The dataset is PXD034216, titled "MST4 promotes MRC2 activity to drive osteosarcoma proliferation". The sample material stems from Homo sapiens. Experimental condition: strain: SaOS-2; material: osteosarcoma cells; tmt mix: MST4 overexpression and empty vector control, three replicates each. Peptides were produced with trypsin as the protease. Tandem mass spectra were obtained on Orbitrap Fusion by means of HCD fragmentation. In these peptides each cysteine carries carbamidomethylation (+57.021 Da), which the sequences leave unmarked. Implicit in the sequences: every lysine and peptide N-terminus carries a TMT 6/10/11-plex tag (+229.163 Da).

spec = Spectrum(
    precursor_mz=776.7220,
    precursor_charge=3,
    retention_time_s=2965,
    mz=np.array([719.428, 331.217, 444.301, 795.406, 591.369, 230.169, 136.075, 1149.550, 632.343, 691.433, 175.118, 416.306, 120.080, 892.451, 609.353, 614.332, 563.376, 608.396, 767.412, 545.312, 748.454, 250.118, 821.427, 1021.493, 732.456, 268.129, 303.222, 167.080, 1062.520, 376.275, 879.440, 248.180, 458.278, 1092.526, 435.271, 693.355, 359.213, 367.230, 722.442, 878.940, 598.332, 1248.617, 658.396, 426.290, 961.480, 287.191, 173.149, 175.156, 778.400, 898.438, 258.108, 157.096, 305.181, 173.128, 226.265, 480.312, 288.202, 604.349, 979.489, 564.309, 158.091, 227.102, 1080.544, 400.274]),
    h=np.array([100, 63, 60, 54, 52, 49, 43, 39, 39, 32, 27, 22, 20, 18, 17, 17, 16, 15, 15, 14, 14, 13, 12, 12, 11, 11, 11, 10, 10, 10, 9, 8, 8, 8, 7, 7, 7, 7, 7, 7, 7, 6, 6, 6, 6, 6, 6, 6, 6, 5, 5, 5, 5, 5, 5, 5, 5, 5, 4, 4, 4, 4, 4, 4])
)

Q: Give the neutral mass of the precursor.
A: 2327.144 Da, obtained as 3 × (m/z − 1.00728).

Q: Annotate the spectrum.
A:
175.118,y1 +R
288.202,y2 +L
435.271,y3 +F
564.309,y4 +E
693.355,y5 +E
1021.493,y8 +EAQ
1092.526,y9 +A
1149.550,y10 +G
1248.617,y11 +V
359.213,b1 +E
458.278,b2 +V
545.312,b3 +S
632.343,b4 +S
795.406,b5 +Y
892.451,b6 +P
979.489,b7 +S
1080.544,b8 +T
158.091,y1-17
614.332,b4-18
961.480,b7-18
1062.520,b8-18
331.217,a1
604.349,a4
767.412,a5
157.096,internal VG
258.108,internal QE
120.080,immonium F
136.075,immonium Y
230.169,cleaved tag

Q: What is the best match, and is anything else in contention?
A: EVSSYPSTVGAEAQEEFLR
Certainty: 99%
Lower-ranked matches: n/a

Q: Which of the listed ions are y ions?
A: y1, y2, y3, y4, y5, y8, y9, y10 and y11.

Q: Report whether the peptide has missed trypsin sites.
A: No, none.